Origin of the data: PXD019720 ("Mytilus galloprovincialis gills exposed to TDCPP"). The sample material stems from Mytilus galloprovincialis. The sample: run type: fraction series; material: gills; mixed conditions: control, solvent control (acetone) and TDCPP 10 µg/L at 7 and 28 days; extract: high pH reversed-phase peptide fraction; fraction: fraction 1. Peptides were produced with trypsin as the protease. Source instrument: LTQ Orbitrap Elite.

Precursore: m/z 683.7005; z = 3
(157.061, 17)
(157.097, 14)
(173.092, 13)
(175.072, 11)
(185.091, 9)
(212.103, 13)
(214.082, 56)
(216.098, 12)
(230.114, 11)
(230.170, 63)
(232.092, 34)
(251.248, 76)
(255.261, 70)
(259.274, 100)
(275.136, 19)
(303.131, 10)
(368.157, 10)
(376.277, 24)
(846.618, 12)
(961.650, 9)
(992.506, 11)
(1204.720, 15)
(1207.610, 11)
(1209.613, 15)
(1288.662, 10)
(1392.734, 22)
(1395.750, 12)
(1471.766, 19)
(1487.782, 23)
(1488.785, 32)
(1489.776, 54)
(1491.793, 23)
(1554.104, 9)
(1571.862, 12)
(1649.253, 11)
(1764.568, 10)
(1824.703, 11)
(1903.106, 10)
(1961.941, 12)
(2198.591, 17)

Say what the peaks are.
157.061: b2-H2O
175.072: b2
212.103: internal GAT-H2O
214.082: b3-H2O
216.098: internal SGA
230.114: internal GAT
230.170: tag ion
232.092: b3
275.136: a4
303.131: b4
376.277: y1
846.618: y3
961.650: y4
1204.720: y6

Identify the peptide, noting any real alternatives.
1) SSGATPSQENEDLK(tmt)K(tmt) | 99%

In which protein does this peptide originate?
Ribosome-binding protein 1 (MGAL_10B058790, A0A8B6CZE9), residues 692 to 706.